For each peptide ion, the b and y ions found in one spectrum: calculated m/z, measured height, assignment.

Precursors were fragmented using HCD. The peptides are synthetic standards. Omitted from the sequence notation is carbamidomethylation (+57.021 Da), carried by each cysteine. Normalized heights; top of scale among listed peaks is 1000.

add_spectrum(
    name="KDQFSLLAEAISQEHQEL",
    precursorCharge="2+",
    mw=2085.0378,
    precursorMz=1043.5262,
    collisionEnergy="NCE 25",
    data=[(977.979,1000,"b(17)++"),(913.458,658,"b(16)++"),(870.395,531,"y(7)"),(832.456,441,"b(7)"),(903.493,302,"b(8)"),(1216.657,300,"b(11)"),(1054.516,287,"y(9)"),(1254.596,285,"y(11)"),(1032.536,276,"b(9)"),(526.262,247,"y(4)"),(1103.573,225,"b(10)"),(719.372,214,"b(6)"),(1183.559,179,"y(10)"),(849.428,179,"b(15)++"),(983.479,176,"y(8)"),(1367.680,136,"y(12)"),(783.363,117,"y(6)"),(389.203,113,"y(3)"),(921.965,108,"y(16)++"),(606.288,105,"b(5)"),(655.305,98,"y(5)"),(979.479,84,"y(17)++"),(519.256,79,"b(4)"),(244.129,69,"b(2)"),(372.188,60,"b(3)")]
)

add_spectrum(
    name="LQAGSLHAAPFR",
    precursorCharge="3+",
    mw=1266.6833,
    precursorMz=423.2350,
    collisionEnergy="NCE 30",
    data=[(513.778,1000,"y(10)++"),(561.314,423,"y(5)"),(349.690,296,"y(6)++"),(478.259,255,"y(9)++"),(490.277,236,"y(4)"),(698.373,235,"y(6)"),(242.150,187,"b(2)"),(419.240,174,"y(3)"),(577.807,106,"y(11)++"),(175.119,83,"y(1)"),(406.232,76,"y(7)++"),(449.748,62,"y(8)++"),(322.187,25,"y(2)"),(811.457,25,"y(7)"),(955.511,21,"y(9)"),(313.187,20,"b(3)"),(898.489,19,"y(8)"),(354.195,13,"b(7)++"),(210.124,9,"y(3)++")]
)

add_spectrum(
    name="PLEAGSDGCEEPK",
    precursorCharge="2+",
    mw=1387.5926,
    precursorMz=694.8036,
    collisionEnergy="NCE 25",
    data=[(211.144,1000,"b(2)"),(1178.463,984,"y(11)"),(978.383,763,"y(9)"),(340.187,754,"b(3)"),(1049.420,723,"y(10)"),(244.166,607,"y(2)"),(411.224,436,"b(4)"),(719.303,331,"y(6)"),(921.362,236,"y(8)"),(1145.442,215,"b(11)"),(834.330,198,"y(7)"),(1291.547,189,"y(12)"),(646.277,145,"y(12)++"),(670.304,145,"b(7)"),(468.245,119,"b(5)"),(147.113,90,"y(1)"),(662.281,76,"y(5)"),(555.277,73,"b(6)"),(589.735,57,"y(11)++"),(373.208,52,"y(3)")]
)

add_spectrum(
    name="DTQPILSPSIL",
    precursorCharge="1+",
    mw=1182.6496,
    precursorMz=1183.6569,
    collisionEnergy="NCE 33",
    data=[(429.271,1000,"y(4)"),(442.193,418,"b(4)"),(345.140,364,"b(3)"),(516.303,329,"y(5)"),(555.277,292,"b(5)"),(755.393,240,"b(7)"),(839.524,180,"y(8)"),(668.361,177,"b(6)"),(245.186,162,"y(2)"),(217.082,91,"b(2)"),(332.218,48,"y(3)"),(629.387,39,"y(6)"),(1052.562,16,"b(10)"),(939.478,8,"b(9)"),(852.446,8,"b(8)"),(132.102,6,"y(1)")]
)

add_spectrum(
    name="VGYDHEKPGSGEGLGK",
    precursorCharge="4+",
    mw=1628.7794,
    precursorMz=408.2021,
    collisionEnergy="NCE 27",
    data=[(510.911,1000,"y(15)+++"),(491.904,85,"y(14)+++"),(655.820,74,"y(13)++"),(437.549,60,"y(13)+++"),(401.209,58,"y(9)++"),(399.207,57,"y(12)+++"),(492.233,56,"b(9)++"),(598.307,56,"y(12)++"),(204.134,52,"y(2)"),(374.240,39,"y(4)"),(801.410,36,"y(9)"),(147.113,28,"y(1)"),(704.357,25,"y(8)"),(657.291,24,"b(13)++"),(560.304,21,"y(6)"),(529.777,20,"y(11)++"),(157.097,14,"b(2)"),(465.256,11,"y(10)++"),(503.282,8,"y(5)"),(317.218,8,"y(3)"),(159.113,4,"y(3)++")]
)

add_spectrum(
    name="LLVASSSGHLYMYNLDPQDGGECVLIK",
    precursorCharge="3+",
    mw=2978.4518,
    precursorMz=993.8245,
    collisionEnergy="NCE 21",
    data=[(608.306,1000,"y(11)++"),(1215.604,436,"y(11)"),(882.935,199,"b(16)++"),(768.879,182,"b(14)++"),(1764.863,163,"b(16)"),(665.819,149,"y(12)++"),(1330.631,146,"y(12)"),(825.421,124,"b(15)++"),(875.466,111,"y(8)"),(1259.645,96,"b(12)"),(227.175,87,"b(2)"),(1128.605,83,"b(11)"),(147.113,80,"y(1)"),(1422.709,78,"b(13)"),(990.492,77,"y(9)"),(373.281,77,"y(3)"),(260.197,58,"y(2)"),(1161.548,55,"y(20)++"),(326.244,54,"b(3)"),(711.858,46,"b(13)++"),(779.383,46,"y(14)++"),(722.361,43,"y(13)++"),(1649.836,38,"b(15)"),(860.914,36,"y(15)++"),(1536.752,35,"b(14)"),(397.281,29,"b(4)"),(965.541,29,"b(10)"),(818.444,28,"y(7)"),(1118.551,26,"y(10)"),(1443.715,25,"y(13)"),(630.326,24,"b(12)++"),(1377.149,24,"y(25)++"),(1327.615,24,"y(24)++"),(632.380,24,"y(5)"),(1360.638,20,"b(25)++"),(1292.096,20,"y(23)++"),(1304.096,20,"b(24)++"),(1417.180,18,"b(26)++"),(926.434,16,"y(16)++"),(931.461,15,"b(17)++"),(1248.580,14,"y(22)++"),(1133.038,14,"y(19)++"),(1557.758,14,"y(14)"),(484.313,13,"b(5)"),(472.349,12,"y(4)"),(852.457,12,"b(9)"),(1053.004,12,"b(19)++"),(1254.562,10,"b(23)++"),(1081.515,9,"b(20)++"),(1205.064,9,"y(21)++"),(995.491,9,"b(18)++"),(559.779,6,"y(10)++"),(1007.966,5,"y(17)++"),(571.345,5,"b(6)")]
)

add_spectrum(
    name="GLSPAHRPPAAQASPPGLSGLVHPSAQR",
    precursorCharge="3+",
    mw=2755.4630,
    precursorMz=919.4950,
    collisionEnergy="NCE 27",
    data=[(708.391,1000,"y(14)++"),(913.500,324,"b(9)"),(1341.702,265,"b(14)"),(671.355,237,"b(14)++"),(558.299,226,"y(5)"),(1415.775,160,"y(14)"),(627.839,154,"b(13)++"),(1318.723,147,"y(13)"),(1051.564,116,"y(10)"),(695.358,112,"y(6)"),(751.907,88,"y(15)++"),(1019.545,86,"y(21)++"),(175.119,85,"y(1)"),(1100.093,82,"b(23)++"),(964.532,81,"y(9)"),(592.320,80,"b(12)++"),(853.460,73,"b(18)++"),(794.427,62,"y(7)"),(1031.563,59,"b(22)++"),(719.881,55,"b(15)++"),(1250.170,54,"y(25)++"),(719.395,50,"b(7)"),(796.918,43,"b(17)++"),(528.291,41,"b(11)++"),(171.113,37,"b(2)"),(348.183,36,"y(6)++")]
)

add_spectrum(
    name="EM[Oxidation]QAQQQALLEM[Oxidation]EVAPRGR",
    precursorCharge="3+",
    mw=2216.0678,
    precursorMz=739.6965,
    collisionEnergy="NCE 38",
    data=[(277.085,1000,"b(2)"),(679.366,740,"y(12)++"),(807.425,600,"y(14)++"),(485.294,596,"y(4)"),(655.400,552,"y(6)"),(556.331,548,"y(5)"),(232.140,538,"y(2)"),(743.396,521,"y(13)++"),(871.454,485,"y(15)++"),(587.306,468,"y(10)++"),(405.144,439,"b(3)"),(643.848,434,"y(11)++"),(175.119,424,"y(1)"),(466.243,385,"y(8)++"),(906.973,374,"y(16)++"),(931.478,323,"y(8)"),(278.669,320,"y(5)++"),(328.204,303,"y(6)++"),(530.764,290,"y(9)++"),(784.442,271,"y(7)"),(392.725,225,"y(7)++"),(971.002,188,"y(17)++"),(476.181,151,"b(4)"),(243.151,137,"y(4)++"),(1173.604,91,"y(10)"),(1060.520,69,"y(9)"),(1044.478,64,"b(9)"),(604.240,49,"b(5)"),(1157.562,45,"b(10)"),(388.242,27,"y(3)")]
)

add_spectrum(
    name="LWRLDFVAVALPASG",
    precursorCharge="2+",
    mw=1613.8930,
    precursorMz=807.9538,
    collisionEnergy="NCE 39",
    data=[(331.161,1000,"y(4)"),(1001.557,877,"b(8)"),(1171.662,755,"b(10)"),(684.383,457,"b(5)"),(1100.625,389,"b(9)"),(1284.746,266,"b(11)"),(831.451,241,"b(6)"),(930.520,234,"b(7)"),(163.071,162,"y(2)"),(234.108,148,"y(3)"),(685.388,102,"y(8)"),(444.245,77,"y(5)"),(456.272,62,"b(3)"),(501.282,56,"b(8)++"),(300.171,55,"b(2)")]
)